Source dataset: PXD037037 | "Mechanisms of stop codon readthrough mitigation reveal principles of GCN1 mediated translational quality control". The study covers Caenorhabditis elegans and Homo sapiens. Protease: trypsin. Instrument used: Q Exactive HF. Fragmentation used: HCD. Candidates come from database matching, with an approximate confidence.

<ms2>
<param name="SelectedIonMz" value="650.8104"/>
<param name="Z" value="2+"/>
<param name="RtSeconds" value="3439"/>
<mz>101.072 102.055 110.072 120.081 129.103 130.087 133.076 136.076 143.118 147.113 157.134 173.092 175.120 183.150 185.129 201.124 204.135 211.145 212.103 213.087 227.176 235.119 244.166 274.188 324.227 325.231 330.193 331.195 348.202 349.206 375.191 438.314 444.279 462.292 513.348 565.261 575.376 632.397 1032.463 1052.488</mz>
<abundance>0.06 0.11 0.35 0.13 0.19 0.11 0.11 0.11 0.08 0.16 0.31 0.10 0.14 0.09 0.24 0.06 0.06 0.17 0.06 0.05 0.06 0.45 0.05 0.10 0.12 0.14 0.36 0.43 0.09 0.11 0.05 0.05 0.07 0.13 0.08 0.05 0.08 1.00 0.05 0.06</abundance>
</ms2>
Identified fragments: y1 +K = 147.113, y2 +G = 204.135, b2 +AL = 185.129, y1-18 = 129.103, y1-17 = 130.087, y10-64 = 1052.488, a2 = 157.134, imm. E = 102.055, imm. F = 120.081
Top hit: ALATEM[Oxidation]TESFGK, high
Modified residues: oxidation on M6
Formula: C55H89N13O21S
Protein: Activating signal cointegrator 1 complex subunit 3 (CELE_Y54E2A.4, Q9XWI1)